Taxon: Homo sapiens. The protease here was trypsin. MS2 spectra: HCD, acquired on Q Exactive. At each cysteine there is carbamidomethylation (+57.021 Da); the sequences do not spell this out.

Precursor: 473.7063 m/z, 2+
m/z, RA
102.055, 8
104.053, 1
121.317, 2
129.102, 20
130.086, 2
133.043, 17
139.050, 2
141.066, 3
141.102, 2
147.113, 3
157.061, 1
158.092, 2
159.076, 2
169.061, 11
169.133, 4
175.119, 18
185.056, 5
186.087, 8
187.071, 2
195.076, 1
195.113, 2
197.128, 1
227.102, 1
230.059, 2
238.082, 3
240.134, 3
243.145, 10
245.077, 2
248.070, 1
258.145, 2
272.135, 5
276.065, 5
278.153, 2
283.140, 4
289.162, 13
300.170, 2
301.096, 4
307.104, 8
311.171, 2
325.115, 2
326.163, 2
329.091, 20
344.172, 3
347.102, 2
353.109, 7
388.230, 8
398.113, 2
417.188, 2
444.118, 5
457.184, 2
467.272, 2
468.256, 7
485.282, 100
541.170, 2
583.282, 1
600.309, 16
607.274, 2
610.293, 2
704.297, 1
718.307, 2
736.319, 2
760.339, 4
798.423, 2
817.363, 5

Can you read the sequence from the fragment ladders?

The precursor is at m/z 473.7063, its charge is 2+, and its neutral mass is 945.398 Da.

y series, C-terminal residue first, counted from water plus a proton (19.018):
y1 175.119: +156.101 = R
y2 289.162: +114.043 = N
y3 388.230: +99.068 = V
y4 485.282: +97.052 = P
y5 600.309: +115.027 = D
y6 760.339: +160.030 = C(+57.02)
y7 817.363: +57.024 = G
Between the last y ion and the whole peptide (MH+): 129.04 = E

b series from the N-terminal end, starting value H+ (1.007):
b? 187.071: +186.064 = a gap that may be W, or A + D, or E + G (this step gives no order)
b? 347.102: +160.031 = C(+57.02)

So the match is EGCDPVNR, and its mass works out to 945.397 Da.

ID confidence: very strong, 99%
Fragment assignments: 102.055 -> a1, 133.043 -> Imm-C(cam), 158.092 -> y1-NH3, 159.076 -> a2, 169.061 -> b2-H2O, 169.133 -> internal PV-CO, 175.119 -> y1, 187.071 -> b2, 197.128 -> internal PV, 243.145 -> y4^2+, 248.070 -> internal CD-CO, 272.135 -> y2-NH3, 276.065 -> internal CD, 289.162 -> y2, 311.171 -> internal PVN, 329.091 -> b3-H2O, 347.102 -> b3, 388.230 -> y3, 444.118 -> b4-H2O, 467.272 -> y4-H2O, 468.256 -> y4-NH3, 485.282 -> y4, 541.170 -> b5-H2O, 583.282 -> y5-NH3, 600.309 -> y5, 760.339 -> y6, 817.363 -> y7